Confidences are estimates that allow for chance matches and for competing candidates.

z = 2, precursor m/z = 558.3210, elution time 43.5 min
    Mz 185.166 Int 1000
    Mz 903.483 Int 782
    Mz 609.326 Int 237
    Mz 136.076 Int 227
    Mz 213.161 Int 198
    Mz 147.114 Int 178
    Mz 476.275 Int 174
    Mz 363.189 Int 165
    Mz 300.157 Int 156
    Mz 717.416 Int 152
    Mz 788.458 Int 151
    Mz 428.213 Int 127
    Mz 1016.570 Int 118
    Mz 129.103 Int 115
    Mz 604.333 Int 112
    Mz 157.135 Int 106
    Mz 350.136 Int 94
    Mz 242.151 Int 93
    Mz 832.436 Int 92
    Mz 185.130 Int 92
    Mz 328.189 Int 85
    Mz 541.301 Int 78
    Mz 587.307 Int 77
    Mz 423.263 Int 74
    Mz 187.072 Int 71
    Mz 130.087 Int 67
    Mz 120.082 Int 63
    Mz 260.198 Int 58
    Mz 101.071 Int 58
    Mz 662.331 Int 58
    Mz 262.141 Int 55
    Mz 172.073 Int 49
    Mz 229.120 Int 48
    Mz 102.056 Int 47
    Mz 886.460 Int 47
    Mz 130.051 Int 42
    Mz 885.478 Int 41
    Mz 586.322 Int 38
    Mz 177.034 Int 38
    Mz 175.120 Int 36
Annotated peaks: [(185.166, "a(2)"), (903.483, "y(8)"), (213.161, "b(2)"), (147.114, "y(1)"), (476.275, "y(4)"), (363.189, "y(3)"), (300.157, "int(IDA)"), (717.416, "y(6)"), (788.458, "y(7)"), (428.213, "int(DALQ)"), (1016.570, "y(9)"), (129.103, "y(1)-H2O"), (604.333, "y(5)"), (157.135, "int(AL-CO)"), (242.151, "int(LQ)"), (185.130, "int(AL)"), (328.189, "b(3)"), (587.307, "y(5)-NH3"), (187.072, "int(DA)"), (130.087, "y(1)-NH3"), (101.071, "imm(Q)"), (262.141, "y(2)"), (229.120, "int(ID)"), (886.460, "y(8)-NH3"), (885.478, "y(8)-H2O"), (586.322, "y(5)-H2O")]
Candidate peptides:
#1 VIDALQLTDK 0.99
Molecular formula: C49H86N12O17; Calculated monoisotopic mass: 1114.6234 Da; Precursor error: +3.6 ppm; Share of listed intensity explained: 78%; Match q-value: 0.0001; Protein: Peroxiredoxin PRX1, mitochondrial (PRX1, P34227); Species: Saccharomyces cerevisiae; Residues the ladder does not order: none

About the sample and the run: Organism: Saccharomyces cerevisiae. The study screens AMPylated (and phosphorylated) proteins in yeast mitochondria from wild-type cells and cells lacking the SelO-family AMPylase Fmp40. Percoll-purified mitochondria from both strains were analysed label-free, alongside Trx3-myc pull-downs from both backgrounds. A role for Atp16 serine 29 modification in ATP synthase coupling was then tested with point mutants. The sample: material: mitochondria; genotype: fmp40 deletion; method: Orbitrap Exploris 480, DDA positive mode. The protease used was trypsin. Fragmentation method: HCD.